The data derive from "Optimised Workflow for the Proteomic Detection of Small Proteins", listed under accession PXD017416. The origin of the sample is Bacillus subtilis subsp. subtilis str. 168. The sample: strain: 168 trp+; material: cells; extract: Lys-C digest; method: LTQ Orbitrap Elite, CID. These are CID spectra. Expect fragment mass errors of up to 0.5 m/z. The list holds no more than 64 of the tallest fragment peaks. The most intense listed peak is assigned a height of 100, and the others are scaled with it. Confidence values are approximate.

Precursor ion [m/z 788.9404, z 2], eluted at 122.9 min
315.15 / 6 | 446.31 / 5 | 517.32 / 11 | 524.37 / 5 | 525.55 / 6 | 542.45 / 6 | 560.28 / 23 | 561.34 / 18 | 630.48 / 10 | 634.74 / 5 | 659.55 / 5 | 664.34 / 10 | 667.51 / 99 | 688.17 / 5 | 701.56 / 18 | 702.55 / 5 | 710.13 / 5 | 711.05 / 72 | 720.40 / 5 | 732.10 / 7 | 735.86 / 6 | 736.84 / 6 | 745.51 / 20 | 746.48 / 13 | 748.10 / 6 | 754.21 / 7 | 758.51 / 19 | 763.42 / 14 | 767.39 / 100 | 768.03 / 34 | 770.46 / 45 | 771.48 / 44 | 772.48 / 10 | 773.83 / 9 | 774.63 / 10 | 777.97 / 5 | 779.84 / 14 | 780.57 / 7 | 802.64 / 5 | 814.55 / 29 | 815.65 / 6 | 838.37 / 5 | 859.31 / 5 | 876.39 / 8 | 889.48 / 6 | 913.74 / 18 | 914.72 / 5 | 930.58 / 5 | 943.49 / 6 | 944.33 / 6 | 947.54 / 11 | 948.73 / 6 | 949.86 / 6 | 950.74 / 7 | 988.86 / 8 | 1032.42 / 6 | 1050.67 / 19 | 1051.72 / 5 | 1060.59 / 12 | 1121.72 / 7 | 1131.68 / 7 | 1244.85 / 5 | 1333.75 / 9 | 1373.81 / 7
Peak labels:
ion	m/z
y3-18	315.15
y4	446.31
y5	517.32
y6	630.48
b6	664.34
y13^2	667.51
y7	701.56
y7 iso1	702.55
y14^2	711.05
b7-18	745.51
b7	763.42
parent-18^2	779.84
y8	814.55
y8 iso1	815.65
b8	876.39
y9	913.74
y9 iso1	914.72
b9	947.54
b9 iso1	948.73
y10	1050.67
y10 iso1	1051.72
b10	1060.59
y11	1121.72
b11	1131.68
b12	1244.85
y13	1333.75
b13	1373.81
Putative peptide: (carb)-ISPDAHVIALAIEGK
Assignment confidence: fairly confident, 85%
Modified residues: carbamylation on the N-terminus
Monoisotopic mass: 1575.8621 Da
Error: +2.7 ppm
Explained intensity: 48%
Neutral mass: 1575.866 Da